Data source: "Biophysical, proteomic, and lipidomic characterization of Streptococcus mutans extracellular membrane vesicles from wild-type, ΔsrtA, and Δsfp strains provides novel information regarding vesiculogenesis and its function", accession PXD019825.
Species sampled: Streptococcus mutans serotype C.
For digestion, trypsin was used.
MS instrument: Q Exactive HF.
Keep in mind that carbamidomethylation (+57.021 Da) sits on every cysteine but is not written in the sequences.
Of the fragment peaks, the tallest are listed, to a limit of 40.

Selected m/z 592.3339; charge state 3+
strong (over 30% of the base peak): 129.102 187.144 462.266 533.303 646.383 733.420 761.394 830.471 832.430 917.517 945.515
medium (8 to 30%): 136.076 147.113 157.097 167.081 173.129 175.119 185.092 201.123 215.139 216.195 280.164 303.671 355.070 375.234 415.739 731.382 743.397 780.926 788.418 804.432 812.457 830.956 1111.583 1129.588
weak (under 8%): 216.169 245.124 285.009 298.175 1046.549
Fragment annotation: 175.12 [y1] | 375.23 [y3] | 462.27 [y4] | 533.30 [y5] | 646.38 [y6] | 733.42 [y7] | 830.47 [y8] | 415.74 [y8++] | 780.93 [y15++] | 215.14 [b2] | 761.39 [b7] | 832.43 [b8] | 945.52 [b9] | 1129.59 [b11] | 245.12 [y2-NH3] | 812.46 [y8-H2O] | 1111.58 [b11-H2O] | 187.14 [a2] | 804.43 [a8] | 917.52 [a9] | 157.10 [PS-CO internal] | 167.08 [PS-H2O internal] | 173.13 [SI-CO internal] | 185.09 [PS internal] | 201.12 [SI internal] | 280.16 [LPS-H2O internal] | 298.18 [LPS internal]
Best candidate: TLGFRGEALPSIASISR 0.99
Formula: C78H131N23O24 | Calculated mass: 1773.9737 Da | Explained intensity: 82% | Bonds covered: 10 of 16 | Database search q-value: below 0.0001 | Protein match: DNA mismatch repair protein MutL (mutL, Q8DRX0) | Observed mass: 1773.980 Da | Order taken from the database: T1-L2, G3-E7, I15-S16